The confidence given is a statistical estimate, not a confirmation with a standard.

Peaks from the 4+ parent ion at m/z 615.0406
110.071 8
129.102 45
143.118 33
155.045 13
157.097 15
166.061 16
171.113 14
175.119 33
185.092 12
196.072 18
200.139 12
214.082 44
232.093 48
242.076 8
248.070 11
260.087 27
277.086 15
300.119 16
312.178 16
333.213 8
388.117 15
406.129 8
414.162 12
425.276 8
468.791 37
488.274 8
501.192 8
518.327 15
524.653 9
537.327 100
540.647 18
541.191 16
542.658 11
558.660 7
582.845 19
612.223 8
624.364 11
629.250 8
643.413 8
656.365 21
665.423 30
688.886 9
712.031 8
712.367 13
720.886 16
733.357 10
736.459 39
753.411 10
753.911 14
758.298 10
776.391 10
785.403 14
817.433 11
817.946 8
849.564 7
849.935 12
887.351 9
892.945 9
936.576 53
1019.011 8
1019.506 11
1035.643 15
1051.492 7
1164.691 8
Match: (+27.99)-SGSPSDNSGAEEM(+15.99)EVSLAKPKHR
Probability: 85%
Modified residues: formylation on the N-terminus and oxidation on M13
Monoisotopic mass: 2456.1238 Da
Error: +3.9 ppm
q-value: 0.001
Protein match: RAC-alpha serine/threonine-protein kinase (AKT1, P31749)
Residues: 122-144
Protein's organism: Homo sapiens
Residues the ladder does not order: S1-S3, P4-N7, S8-A10, P20-K21
Assignments: 175.12 -> y1, 312.18 -> y2, 537.33 -> y4, 665.42 -> y5, 333.21 -> y5(2+), 736.46 -> y6, 425.28 -> y7(2+), 936.58 -> y8, 468.79 -> y8(2+), 1035.64 -> y9, 518.33 -> y9(2+), 1164.69 -> y10, 582.85 -> y10(2+), 656.37 -> y11(2+), 720.89 -> y12(2+), 785.40 -> y13(2+), 892.95 -> y16(2+), 733.36 -> y20(3+), 260.09 -> b3, 624.36 -> y11-64(2+), 688.89 -> y12-64(2+), 712.37 -> y12-17(2+), 753.41 -> y13-64(2+), 776.39 -> y13-18(2+), 155.05 -> b2-18, 242.08 -> b3-18, 541.19 -> b6-18, 232.09 -> a3, 157.10 -> internal SP-28, 185.09 -> internal SP, 200.14 -> internal AK, 277.09 -> internal EM(+15.99), 300.12 -> internal PSD, 388.12 -> internal EEM(+15.99)-18, 406.13 -> internal EEM(+15.99), 414.16 -> internal PSDN, 501.19 -> internal PSDNS, 110.07 -> imm. H, 753.91 -> y13-64(2+) iso1

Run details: Sample origin: Homo sapiens. Experimental condition: strain: HEK293T; material: cells; genotype: HA-AKT1 overexpression; time: 48 h post transfection; extract: HA immunoprecipitation, AKT1 gel band. The enzyme used for digestion was trypsin. Fragmentation by HCD; spectra measured on Orbitrap Fusion Lumos.